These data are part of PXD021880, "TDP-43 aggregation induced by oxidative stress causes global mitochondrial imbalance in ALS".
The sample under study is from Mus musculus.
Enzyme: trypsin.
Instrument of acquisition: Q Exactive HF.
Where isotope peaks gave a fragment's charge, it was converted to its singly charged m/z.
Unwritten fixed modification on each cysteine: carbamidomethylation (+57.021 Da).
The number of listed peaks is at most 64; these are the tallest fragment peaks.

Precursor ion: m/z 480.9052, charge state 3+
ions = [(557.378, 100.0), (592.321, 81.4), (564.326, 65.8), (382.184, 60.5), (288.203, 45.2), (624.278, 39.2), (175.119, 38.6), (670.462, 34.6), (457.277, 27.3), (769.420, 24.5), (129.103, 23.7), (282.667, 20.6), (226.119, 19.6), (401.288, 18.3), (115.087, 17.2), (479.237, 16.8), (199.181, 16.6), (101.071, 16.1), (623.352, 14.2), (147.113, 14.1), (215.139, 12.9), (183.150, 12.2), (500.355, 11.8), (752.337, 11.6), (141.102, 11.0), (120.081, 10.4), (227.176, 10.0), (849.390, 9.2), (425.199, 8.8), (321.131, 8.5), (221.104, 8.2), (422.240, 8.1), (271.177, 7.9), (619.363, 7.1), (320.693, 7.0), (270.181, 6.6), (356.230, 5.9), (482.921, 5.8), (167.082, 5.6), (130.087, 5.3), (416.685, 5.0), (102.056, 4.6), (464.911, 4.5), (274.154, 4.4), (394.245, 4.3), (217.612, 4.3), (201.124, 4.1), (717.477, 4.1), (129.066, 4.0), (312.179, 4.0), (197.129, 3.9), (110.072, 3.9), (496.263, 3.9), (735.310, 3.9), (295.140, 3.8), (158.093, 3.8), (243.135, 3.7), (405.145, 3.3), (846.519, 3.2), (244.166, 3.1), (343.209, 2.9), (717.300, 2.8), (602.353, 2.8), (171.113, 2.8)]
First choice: (ac)-MKTKSEM(ox)VCLR [weak] or (ac)-M(ox)KTKSEMVCLR [weak]
Source protein: Leucine rich repeat containing 8 family, member B (Lrrc8b, A0ABJ3HKN8); Organism: Mus musculus; Precursor neutral mass: 1439.694 Da
Fragment matches, assuming the first:
102.056  E immonium
158.093  y1-NH3
175.119  y1
271.177  y2-NH3
274.154  y4^2
288.203  y2